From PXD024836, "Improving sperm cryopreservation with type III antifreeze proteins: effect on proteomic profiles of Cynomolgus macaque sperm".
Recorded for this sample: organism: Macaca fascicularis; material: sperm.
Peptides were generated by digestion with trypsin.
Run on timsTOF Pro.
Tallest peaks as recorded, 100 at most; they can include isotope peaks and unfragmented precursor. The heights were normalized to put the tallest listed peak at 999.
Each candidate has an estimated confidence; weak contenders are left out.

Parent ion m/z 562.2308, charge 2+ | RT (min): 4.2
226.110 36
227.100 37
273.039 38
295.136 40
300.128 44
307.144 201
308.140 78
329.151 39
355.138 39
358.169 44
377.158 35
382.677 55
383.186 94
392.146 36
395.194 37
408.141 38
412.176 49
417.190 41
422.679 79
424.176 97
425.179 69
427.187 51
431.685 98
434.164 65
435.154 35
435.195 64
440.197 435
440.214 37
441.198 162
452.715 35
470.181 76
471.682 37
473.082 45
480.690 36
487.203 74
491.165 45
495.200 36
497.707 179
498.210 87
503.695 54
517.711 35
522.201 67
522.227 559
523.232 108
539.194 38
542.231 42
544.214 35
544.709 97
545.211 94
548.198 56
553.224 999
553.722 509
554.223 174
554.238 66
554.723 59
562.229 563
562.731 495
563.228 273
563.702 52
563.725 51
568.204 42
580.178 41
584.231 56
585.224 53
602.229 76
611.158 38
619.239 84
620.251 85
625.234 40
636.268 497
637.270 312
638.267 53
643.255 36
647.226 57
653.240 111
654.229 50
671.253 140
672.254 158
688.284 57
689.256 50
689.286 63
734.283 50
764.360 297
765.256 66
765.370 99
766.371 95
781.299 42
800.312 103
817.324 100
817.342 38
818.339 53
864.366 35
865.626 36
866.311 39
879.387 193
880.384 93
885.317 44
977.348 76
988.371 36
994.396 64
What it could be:
1) EDDKNSQC(+57.02)K (99%)
Mods: carbamidomethylation on C8
Molecular formula: C42H70N14O20S
Calculated monoisotopic mass: 1122.4612 Da
Mass error: -12.5 ppm
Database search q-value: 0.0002
Matched peaks: 435.195 -> y3 | 522.227 -> y4 | 636.268 -> y5 | 764.360 -> y6 | 879.387 -> y7 | 440.197 -> y7^2+ | 497.707 -> y8^2+ | 602.229 -> b5 | 817.324 -> b7 | 977.348 -> b8 | 619.239 -> y5-NH3 | 431.685 -> y7-NH3^2+ | 470.181 -> b4-H2O | 671.253 -> b6-H2O | 553.224 -> prec-H2O^2+ | 562.229 -> prec^2+ | 358.169 -> internal DKN | 498.210 -> y8^2+ isotope | 523.232 -> y4 isotope | 553.722 -> prec-H2O^2+ isotope | 554.223 -> prec-H2O^2+ 2nd isotope | 554.723 -> prec-H2O^2+ 3rd isotope | 562.731 -> prec^2+ isotope | 563.228 -> prec^2+ 2nd isotope | 563.725 -> prec^2+ 3rd isotope | 637.270 -> y5 isotope | 638.267 -> y5 2nd isotope | 765.370 -> y6 isotope | 766.371 -> y6 2nd isotope | 880.384 -> y7 isotope